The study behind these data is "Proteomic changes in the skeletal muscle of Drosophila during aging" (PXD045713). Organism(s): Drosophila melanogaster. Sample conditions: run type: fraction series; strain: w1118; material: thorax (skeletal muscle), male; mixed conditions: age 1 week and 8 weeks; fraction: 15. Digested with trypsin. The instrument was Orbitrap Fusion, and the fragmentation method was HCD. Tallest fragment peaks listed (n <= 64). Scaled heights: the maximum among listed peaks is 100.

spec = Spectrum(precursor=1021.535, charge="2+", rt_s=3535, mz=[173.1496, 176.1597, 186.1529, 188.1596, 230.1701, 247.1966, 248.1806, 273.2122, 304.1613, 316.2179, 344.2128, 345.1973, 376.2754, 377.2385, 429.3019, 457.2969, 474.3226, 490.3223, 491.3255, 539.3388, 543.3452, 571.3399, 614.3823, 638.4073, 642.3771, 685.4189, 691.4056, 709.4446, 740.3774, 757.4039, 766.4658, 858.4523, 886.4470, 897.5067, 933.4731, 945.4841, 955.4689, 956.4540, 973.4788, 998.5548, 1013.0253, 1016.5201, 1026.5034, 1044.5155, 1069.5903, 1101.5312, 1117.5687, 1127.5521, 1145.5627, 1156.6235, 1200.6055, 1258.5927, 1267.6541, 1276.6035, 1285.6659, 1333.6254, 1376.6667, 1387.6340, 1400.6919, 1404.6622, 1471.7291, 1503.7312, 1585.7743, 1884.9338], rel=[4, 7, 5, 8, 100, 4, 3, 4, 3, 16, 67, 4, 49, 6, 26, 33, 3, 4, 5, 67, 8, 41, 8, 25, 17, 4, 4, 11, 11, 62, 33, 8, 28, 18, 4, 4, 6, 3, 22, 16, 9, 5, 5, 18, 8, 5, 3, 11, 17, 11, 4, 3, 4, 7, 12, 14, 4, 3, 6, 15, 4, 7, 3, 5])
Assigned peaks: 376.2754 [y1 +K[+229.1629]], 539.3388 [y2 +Y], 638.4073 [y3 +V], 709.4446 [y4 +A], 766.4658 [y5 +G], 897.5067 [y6 +M], 998.5548 [y7 +T], 1069.5903 [y8 +A], 1156.6235 [y9 +S], 1285.6659 [y10 +E], 1400.6919 [y11 +D], 1471.7291 [y12 +A], 1585.7743 [y13 +N], 344.2128 [b1 +[+229.1629]-N], 457.2969 [b2 +L], 571.3399 [b3 +N], 642.3771 [b4 +A], 757.4039 [b5 +D], 886.4470 [b6 +E], 973.4788 [b7 +S], 1044.5155 [b8 +A], 1145.5627 [b9 +T], 1276.6035 [b10 +M], 1333.6254 [b11 +G], 1404.6622 [b12 +A], 1503.7312 [b13 +V], 1267.6541 [y10-H2O], 740.3774 [b5-NH3], 955.4689 [b7-H2O], 956.4540 [b7-NH3], 1026.5034 [b8-H2O], 1127.5521 [b9-H2O], 1258.5927 [b10-H2O], 1387.6340 [b12-NH3], 316.2179 [a1], 429.3019 [a2], 543.3452 [a3], 614.3823 [a4], 858.4523 [a6], 945.4841 [a7], 1016.5201 [a8], 1117.5687 [a9], 1376.6667 [a12], 1013.0253 [p-NH3^2], 230.1701 [tag ion]
Possible sequences: {"[+229.1629]-NLNADESATMGAVYK[+229.1629]": 0.99}
Mods: a TMT 6/10/11-plex tag on the N-terminus and a TMT 6/10/11-plex tag on K15; Elemental formula: C82[13C]8H146N20[15N]2O29S; Monoisotopic mass: 2041.0556 Da; Intensity explained: 91%; Bonds covered: 14 of 14; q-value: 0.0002; Precursor neutral mass: 2041.055 Da